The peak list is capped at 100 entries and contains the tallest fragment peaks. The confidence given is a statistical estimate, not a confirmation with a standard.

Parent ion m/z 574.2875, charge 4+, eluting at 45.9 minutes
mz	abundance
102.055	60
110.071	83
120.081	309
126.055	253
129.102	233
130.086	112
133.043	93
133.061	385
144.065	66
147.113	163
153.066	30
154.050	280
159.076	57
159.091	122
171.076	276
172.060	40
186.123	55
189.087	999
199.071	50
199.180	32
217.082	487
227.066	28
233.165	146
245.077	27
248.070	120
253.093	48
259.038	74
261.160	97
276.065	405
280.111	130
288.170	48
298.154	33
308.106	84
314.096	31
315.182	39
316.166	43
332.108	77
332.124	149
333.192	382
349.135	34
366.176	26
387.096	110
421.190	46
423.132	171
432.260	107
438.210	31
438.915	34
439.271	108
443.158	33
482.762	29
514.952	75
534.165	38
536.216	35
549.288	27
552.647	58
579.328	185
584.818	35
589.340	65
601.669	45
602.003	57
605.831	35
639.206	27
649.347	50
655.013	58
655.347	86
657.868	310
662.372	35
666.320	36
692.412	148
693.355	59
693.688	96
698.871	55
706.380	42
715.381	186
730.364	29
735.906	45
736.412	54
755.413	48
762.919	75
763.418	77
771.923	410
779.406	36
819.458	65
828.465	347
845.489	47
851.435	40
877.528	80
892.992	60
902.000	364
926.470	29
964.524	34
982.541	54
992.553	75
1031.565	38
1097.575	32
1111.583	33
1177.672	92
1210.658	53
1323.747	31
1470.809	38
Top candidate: SEDC[+57.0215]FILDHGKDGKIFVWK (99%)
Mods: carbamidomethylation on C4
Calculated monoisotopic mass: 2293.1201 Da
Precursor error: +0.3 ppm
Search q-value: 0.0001
Residues whose order the peaks leave open: S1-E2, G10-K11, G13-K14
Fragment assignments:
102.055  imm(E)
110.071  imm(H)
120.081  imm(F)
129.102  y1-H2O
130.086  y1-NH3
133.043  imm(C(cam))
147.113  y1
159.091  imm(W)
186.123  int. GK
189.087  a2
199.071  b2-H2O
217.082  b2
227.066  int. ED-H2O
233.165  int. FI-CO
245.077  int. ED
248.070  int. DC[+57.0215]-CO
253.093  int. DH
261.160  int. FI
276.065  int. DC[+57.0215]
280.111  int. C[+57.0215]F-CO
308.106  int. C[+57.0215]F
314.096  b3-H2O
315.182  y2-H2O
316.166  y2-NH3
332.108  b3
333.192  y2
366.176  int. LDH
421.190  int. C[+57.0215]FI
423.132  int. DC[+57.0215]F
432.260  y3
438.210  int. DHGK
438.915  y11+++
439.271  y7++
514.952  y13+++
536.216  int. DC[+57.0215]FI
552.647  y14+++
579.328  y4
589.340  y10++
601.669  y15+++
602.003  y15+++ iso1
639.206  b5
655.013  y16+++
655.347  y16+++ iso1
657.868  y11++
692.412  y5
693.355  y17+++
693.688  y17+++ iso1
706.380  y12-H2O++
715.381  y12++
762.919  y13-H2O++
763.418  y13-H2O++ iso1
771.923  y13++
819.458  y14-H2O++
828.465  y14++
877.528  y7
892.992  y15-H2O++
902.000  y15++
992.553  y8
1177.672  y10

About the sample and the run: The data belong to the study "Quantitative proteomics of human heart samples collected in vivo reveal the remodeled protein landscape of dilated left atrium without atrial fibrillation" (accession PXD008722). The sample material stems from Homo sapiens. Conditions of this sample: material: right atrium biopsy; clinical group: mitral valve regurgitation; fraction: 2. Protease for the digest: trypsin. Acquired on Q Exactive with HCD.